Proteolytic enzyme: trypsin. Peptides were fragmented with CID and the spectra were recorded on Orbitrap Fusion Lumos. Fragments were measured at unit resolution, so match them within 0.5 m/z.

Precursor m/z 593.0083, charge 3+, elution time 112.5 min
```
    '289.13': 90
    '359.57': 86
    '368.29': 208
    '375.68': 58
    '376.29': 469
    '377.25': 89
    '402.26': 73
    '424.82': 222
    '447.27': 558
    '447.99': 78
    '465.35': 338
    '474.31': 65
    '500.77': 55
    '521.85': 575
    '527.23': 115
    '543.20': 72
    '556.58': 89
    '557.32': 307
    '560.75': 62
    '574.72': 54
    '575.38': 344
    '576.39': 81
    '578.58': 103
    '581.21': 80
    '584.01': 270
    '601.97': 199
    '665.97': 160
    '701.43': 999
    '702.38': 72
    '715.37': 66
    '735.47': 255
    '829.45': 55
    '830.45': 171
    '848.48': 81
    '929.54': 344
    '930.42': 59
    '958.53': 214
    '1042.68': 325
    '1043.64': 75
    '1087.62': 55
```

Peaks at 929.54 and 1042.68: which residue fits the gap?
The separation is 113.14, consistent with leucine or isoleucine (L/I) at residue mass 113.08.

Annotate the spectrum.
376.29	y1 +K[+229.1629]
447.27	y2 +A
575.38	y3 +Q
735.47	y4 +C[+57.0215]
368.29	y4++
848.48	y5 +L
424.82	y5++
474.31	y6++ +V
527.23	b3 +[+229.1629]-AIL
715.37	b5 +GM
830.45	b6 +D
929.54	b7 +V
465.35	b7++
1042.68	b8 +L
521.85	b8++
601.97	b9++ +C[+57.0215]
665.97	b10++ +Q
701.43	b11++ +A
557.32	y3-H2O
377.25	y1 iso1
576.39	y3 iso1
930.42	b7 iso1
1043.64	b8 iso1

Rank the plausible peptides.
[+229.1629]-AILGMDVLC[+57.0215]QAK[+229.1629]
Confidence: 99%

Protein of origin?
ATP-dependent RNA helicase DDX39A (DDX39A, O00148), residues 78 to 89 (other genes whose proteins hold it: 1).

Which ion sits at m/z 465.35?
m/z 465.35 is b7++: the first 7 residues (AILGMDV), charge 2+.

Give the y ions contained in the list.
y1, y2, y3, y4, y5 and y6.